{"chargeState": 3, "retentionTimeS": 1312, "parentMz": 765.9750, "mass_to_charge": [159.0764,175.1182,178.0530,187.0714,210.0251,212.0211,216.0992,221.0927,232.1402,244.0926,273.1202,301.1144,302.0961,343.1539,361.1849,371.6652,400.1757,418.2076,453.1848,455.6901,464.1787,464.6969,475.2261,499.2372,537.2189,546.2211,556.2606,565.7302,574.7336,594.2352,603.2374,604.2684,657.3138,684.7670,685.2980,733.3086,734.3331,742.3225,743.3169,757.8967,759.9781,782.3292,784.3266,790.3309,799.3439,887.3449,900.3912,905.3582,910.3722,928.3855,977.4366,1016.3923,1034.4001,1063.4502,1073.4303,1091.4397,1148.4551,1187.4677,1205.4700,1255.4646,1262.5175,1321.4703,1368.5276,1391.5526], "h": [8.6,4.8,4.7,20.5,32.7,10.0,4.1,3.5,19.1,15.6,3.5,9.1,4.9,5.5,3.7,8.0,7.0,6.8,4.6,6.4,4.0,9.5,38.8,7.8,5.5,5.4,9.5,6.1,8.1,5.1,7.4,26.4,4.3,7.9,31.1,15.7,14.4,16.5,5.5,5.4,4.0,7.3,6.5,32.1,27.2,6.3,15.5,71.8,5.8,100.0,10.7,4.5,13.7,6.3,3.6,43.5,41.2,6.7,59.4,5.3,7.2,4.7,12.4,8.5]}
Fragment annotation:
175.12  y1 +R
232.14  y2 +G
361.18  y3 +E
418.21  y4 +G
475.23  y5 +G
604.27  y6 +E
733.31  y7 +E
790.33  y8 +G
905.36  y9 +N(+0.98)
453.18  y9^2+
1034.40  y10 +E
603.24  y13^2+ +GGG
1368.53  y14 +Y
684.77  y14^2+
499.24  b7
556.26  b8 +G
685.30  b9 +E
343.15  b9^2+
742.32  b10 +G
371.67  b10^2+
799.34  b11 +G
400.18  b11^2+
928.39  b12 +E
464.70  b12^2+
1091.44  b13 +Y
546.22  b13^2+
574.73  b14^2+ +G
1262.52  b16 +GG
1391.55  b17 +E
887.34  y9-H2O
1016.39  y10-H2O
910.37  b12-H2O
455.69  b12-H2O^2+
1073.43  b13-H2O
537.22  b13-H2O^2+
565.73  b14-H2O^2+
1187.47  b15-H2O
900.39  a12
1063.45  a13
759.98  precursor-H2O^3+
1148.46  precursor^2+
159.08  int. GE-CO
187.07  int. GE
221.09  int. YG
244.09  int. GGE
301.11  int. GGGE
302.10  int. GEN(+0.98)
Interpretation: RGGGGGGGEGGEYGGGEN(+0.98)GEEGGEGR
Posterior probability: 0.99
Molecular formula: C87H130N32O42 | Calculated monoisotopic mass: 2294.9020 Da | Precursor mass error: +0.5 ppm | Share of listed intensity explained: 80% | Bonds covered: 18 of 25 | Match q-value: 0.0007 | Protein's organism: Ectocarpus siliculosus | Precursor neutral mass: 2294.903 Da

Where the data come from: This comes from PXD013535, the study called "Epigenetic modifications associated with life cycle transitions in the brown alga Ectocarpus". The sample under study is from Ectocarpus siliculosus. Experimental condition: strain: Ec32; material: histones from isolated nuclei; extract: acid-extracted histones, SDS-PAGE gel band, protease digest. Proteins were proteolysed with trypsin. Peptides were fragmented with HCD and the spectra were recorded on Q Exactive HF-X.